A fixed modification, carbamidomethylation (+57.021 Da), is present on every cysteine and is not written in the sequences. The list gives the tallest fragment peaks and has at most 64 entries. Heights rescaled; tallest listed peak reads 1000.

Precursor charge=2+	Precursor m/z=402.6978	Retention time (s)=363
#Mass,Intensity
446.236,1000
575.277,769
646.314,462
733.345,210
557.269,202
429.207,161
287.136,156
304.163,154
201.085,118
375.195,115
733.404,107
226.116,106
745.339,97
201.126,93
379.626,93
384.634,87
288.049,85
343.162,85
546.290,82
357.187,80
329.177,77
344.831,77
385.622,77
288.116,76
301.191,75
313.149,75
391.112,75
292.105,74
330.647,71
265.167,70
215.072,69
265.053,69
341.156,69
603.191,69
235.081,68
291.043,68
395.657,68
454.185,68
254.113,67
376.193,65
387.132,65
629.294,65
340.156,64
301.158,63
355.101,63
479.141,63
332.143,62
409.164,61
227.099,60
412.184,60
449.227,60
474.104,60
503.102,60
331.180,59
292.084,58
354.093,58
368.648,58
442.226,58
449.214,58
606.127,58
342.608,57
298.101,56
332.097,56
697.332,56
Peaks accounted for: y2 = 304.16, y3 = 375.20, y4 = 446.24, y5 = 575.28, y6 = 646.31, y7 = 733.35, y2-NH3 = 287.14, y3-H2O = 357.19, y4-NH3 = 429.21, y5-H2O = 557.27, y6-NH3 = 629.29, b5-H2O = 412.18, int(AE) = 201.09, int(SAE) = 288.12, int(AEAA) = 343.16
Peptide: ASAEAAER
Posterior probability: 0.99
PTMs: none | Theoretical neutral mass: 803.3773 Da | Explained intensity: 52% | Backbone bonds with an ion: 6 of 7 | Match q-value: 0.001 | Order not shown by the fragments: E7-R8

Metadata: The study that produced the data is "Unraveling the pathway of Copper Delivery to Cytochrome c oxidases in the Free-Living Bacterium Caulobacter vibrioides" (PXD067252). The sample was taken from Caulobacter vibrioides NA1000. Sample details: strain: NA1000; material: whole cells. Enzyme used for proteolysis: trypsin. These spectra were measured on timsTOF Pro.